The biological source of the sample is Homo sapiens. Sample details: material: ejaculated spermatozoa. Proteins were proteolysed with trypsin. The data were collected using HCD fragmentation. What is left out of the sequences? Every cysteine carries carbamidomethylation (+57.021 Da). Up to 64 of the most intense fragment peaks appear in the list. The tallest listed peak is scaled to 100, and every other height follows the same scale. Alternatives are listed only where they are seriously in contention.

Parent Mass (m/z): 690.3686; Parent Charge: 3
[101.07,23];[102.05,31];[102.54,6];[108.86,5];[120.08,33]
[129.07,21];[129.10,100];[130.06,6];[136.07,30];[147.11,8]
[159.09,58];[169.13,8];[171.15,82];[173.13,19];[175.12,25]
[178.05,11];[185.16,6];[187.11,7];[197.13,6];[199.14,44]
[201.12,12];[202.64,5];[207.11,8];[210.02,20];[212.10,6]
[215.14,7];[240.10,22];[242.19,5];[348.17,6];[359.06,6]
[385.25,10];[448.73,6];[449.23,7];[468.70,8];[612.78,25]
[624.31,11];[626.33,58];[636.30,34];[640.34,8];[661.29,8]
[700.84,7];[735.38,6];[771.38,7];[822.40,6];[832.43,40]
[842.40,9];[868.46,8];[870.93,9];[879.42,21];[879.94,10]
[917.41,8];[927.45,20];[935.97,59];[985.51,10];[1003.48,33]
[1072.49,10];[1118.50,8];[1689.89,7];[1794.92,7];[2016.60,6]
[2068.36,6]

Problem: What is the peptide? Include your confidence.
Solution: VVLNSRPGKN[Deamidated]GNPVAENFR
Confidence: firm
Runners-up: none found

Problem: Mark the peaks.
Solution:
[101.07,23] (?);[102.05,31] (imm(E));[102.54,6] (?);[108.86,5] (?);[120.08,33] (imm(F))
[129.07,21] (?);[129.10,100] (?);[130.06,6] (?);[136.07,30] (?);[147.11,8] (?)
[159.09,58] (?);[169.13,8] (?);[171.15,82] (a2);[173.13,19] (?);[175.12,25] (y1)
[178.05,11] (?);[185.16,6] (?);[187.11,7] (?);[197.13,6] (?);[199.14,44] (b2)
[201.12,12] (?);[202.64,5] (?);[207.11,8] (?);[210.02,20] (?);[212.10,6] (?)
[215.14,7] (?);[240.10,22] (?);[242.19,5] (?);[348.17,6] (?);[359.06,6] (?)
[385.25,10] (?);[448.73,6] (?);[449.23,7] (?);[468.70,8] (?);[612.78,25] (?)
[624.31,11] (y17+++);[626.33,58] (?);[636.30,34] (y5);[640.34,8] (?);[661.29,8] (?)
[700.84,7] (y13++);[735.38,6] (y6);[771.38,7] (?);[822.40,6] (y15++);[832.43,40] (y7)
[842.40,9] (?);[868.46,8] (?);[870.93,9] (y16-NH3++);[879.42,21] (y16++);[879.94,10] (?)
[917.41,8] (?);[927.45,20] (y17-NH3++);[935.97,59] (y17++);[985.51,10] (y18++);[1003.48,33] (y9)
[1072.49,10] (?);[1118.50,8] (y10);[1689.89,7] (?);[1794.92,7] (?);[2016.60,6] (?)
[2068.36,6] (?)